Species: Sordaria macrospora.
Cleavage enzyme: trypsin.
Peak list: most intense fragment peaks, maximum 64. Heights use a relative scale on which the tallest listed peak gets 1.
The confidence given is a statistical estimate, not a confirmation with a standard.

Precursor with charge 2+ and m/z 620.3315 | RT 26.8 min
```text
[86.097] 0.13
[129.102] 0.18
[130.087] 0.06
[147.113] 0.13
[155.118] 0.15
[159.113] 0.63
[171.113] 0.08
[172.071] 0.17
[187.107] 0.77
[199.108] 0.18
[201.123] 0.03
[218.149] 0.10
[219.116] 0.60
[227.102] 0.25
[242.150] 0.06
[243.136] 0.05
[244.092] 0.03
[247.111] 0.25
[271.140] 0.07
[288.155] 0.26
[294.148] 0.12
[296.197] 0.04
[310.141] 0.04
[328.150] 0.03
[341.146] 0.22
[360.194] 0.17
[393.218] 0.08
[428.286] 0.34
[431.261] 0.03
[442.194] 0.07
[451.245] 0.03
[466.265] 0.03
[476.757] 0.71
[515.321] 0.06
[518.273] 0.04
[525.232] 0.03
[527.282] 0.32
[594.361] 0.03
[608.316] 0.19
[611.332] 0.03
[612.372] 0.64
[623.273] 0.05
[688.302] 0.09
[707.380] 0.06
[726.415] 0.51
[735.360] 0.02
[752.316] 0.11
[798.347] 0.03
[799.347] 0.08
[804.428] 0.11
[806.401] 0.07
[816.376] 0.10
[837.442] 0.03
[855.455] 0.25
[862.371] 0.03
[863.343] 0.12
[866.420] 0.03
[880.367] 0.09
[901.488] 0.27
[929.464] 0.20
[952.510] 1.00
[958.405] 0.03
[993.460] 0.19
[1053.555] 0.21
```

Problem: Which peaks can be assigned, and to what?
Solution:
ion	m/z
y1	147.113
y2	218.149
y4	428.286
y5	515.321
y6	612.372
y7	726.415
y8	855.455
y9	952.510
y9(2+)	476.757
y10	1053.555
y10(2+)	527.282
b2	187.107
b3	288.155
y1-H2O	129.102
y1-NH3	130.087
y2-NH3	201.123
y6-H2O	594.361
y8-H2O	837.442
y10-H2O(2+)	518.273
a2	159.113
p-H2O(2+)	611.332
internal TP-CO	171.113
internal TP	199.108
internal PE	227.102
internal EN	244.092
internal TPE-H2O	310.141
internal TPE	328.150
internal PEN	341.146
internal TPEN	442.194
internal PSPLA	466.265
internal PENPS	525.232
immonium L/I	86.097

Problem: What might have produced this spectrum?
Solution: SVTPENPSPLAK (confidence 99%)
Probable co-eluting peptide: M(ox)VLQEDDVM(ox)K, charge 2, m/z 620.28; its peaks: b2 247.111, y2 294.148, b3 360.194, y3 393.218, y5 623.273, y6 752.316, y7 880.367, y8 993.460